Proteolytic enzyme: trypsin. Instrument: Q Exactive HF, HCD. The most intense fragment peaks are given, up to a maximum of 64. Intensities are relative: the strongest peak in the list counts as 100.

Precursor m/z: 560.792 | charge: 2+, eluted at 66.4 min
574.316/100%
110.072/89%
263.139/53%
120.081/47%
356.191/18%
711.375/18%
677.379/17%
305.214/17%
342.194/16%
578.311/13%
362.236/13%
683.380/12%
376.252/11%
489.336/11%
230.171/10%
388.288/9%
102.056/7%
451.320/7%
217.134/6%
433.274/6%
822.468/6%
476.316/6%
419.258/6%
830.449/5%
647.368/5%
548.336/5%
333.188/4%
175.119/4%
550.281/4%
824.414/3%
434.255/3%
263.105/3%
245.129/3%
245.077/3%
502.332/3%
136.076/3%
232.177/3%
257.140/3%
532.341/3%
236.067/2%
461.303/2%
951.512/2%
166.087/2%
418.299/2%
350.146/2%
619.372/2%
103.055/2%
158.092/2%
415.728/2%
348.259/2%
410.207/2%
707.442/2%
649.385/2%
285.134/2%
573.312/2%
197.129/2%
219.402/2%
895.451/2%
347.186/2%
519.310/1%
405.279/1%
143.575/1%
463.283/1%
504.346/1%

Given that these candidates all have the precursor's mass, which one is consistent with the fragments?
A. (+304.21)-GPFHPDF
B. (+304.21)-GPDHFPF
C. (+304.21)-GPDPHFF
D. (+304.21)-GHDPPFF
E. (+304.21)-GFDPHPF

Final answer: B, (+304.21)-GPDHFPF. Matched b and y ion counts: 2 for A, 7 for B, 3 for C, 5 for D and 3 for E.

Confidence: fairly high, 85%
Labelled peaks:
110.072 → imm(H)
120.081 → imm(F)
166.087 → y1
245.129 → y2-H2O
257.140 → internal HF-CO
263.139 → y2
285.134 → internal HF
305.214 → cleaved tag
347.186 → b4-H2O++
350.146 → internal PDH
356.191 → b4++
362.236 → b1
410.207 → y3
574.316 → b3
683.380 → a4
711.375 → b4